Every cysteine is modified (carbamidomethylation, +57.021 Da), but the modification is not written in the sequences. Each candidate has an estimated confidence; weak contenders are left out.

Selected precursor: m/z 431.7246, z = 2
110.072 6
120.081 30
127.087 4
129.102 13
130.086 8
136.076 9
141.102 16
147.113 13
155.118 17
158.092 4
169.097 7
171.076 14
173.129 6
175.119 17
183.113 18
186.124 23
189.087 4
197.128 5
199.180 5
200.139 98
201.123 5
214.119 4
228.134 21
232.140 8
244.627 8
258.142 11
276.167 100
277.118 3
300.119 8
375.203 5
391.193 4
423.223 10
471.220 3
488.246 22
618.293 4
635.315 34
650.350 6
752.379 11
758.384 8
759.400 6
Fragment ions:
ion	m/z
y1 +R	175.119
y2 +T	276.167
y3 +D	391.193
y4 +P	488.246
y4(2+)	244.627
y5 +F	635.315
b2 +NI	228.134
b3 +F	375.203
y1-NH3	158.092
y4-NH3	471.220
y5-NH3	618.293
a2	200.139
imm(F)	120.081
Candidate: NIFPDTR - 95%
PTMs: none
Molecular formula: C38H59N11O12
Calculated mass: 861.4345 Da
Explained intensity: 58%
From protein: Derlin (LOC118277212, A0A9R0DG95)
Protein positions: 208-214
Organism: Spodoptera frugiperda
Order not fixed by the main ion series: N1-I2

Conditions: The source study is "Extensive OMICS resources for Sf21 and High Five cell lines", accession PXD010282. Organisms in this study: Spodoptera frugiperda and Trichoplusia ni. Conditions of this sample: strain: Sf21; material: cells; extract: tryptic peptides, high pH reversed-phase prefractionated; method: MaxQuant Andromeda peak list, HCD FTMS. Cleaved with trypsin. Multiply charged fragments may be listed at their singly charged m/z, since the data were charge-deconvoluted.